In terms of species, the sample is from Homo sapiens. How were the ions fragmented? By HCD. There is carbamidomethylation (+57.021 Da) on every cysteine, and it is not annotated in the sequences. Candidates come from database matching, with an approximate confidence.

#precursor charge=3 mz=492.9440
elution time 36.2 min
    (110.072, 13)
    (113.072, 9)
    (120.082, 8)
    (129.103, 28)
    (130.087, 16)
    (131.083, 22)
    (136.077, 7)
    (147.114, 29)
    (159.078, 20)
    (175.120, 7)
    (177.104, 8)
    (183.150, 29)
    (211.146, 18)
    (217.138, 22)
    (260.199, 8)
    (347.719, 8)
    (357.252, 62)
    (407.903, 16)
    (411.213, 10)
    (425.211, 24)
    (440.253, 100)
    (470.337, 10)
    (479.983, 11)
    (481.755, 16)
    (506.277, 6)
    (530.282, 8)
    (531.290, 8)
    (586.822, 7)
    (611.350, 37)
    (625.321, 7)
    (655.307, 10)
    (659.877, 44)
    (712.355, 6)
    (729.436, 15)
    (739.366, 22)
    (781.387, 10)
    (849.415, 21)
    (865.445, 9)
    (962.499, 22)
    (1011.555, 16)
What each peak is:
| m/z | ion |
|---|---|
| 110.072 | Imm-H |
| 129.103 | y1-H2O |
| 130.087 | y1-NH3 |
| 131.083 | a2 |
| 147.114 | y1 |
| 159.078 | b2 |
| 260.199 | y2 |
| 347.719 | y6^2 |
| 357.252 | y3 |
| 407.903 | y11^3 |
| 440.253 | y12^3 |
| 470.337 | y4 |
| 506.277 | y9^2 |
| 611.350 | y11^2 |
| 625.321 | int(PPLSTE) |
| 659.877 | y12^2 |
| 1011.555 | y9 |
Top hit: GTPPLSTESHIPLK [very high]
Cleavages seen: 8 of 13
Source protein: Protocadherin gamma-A5 (PCDHGA5, Q9Y5G8)
Residues: 428-441
Residues whose order the peaks leave open: G1-T2, P4-L5, S6-E8, S9-H10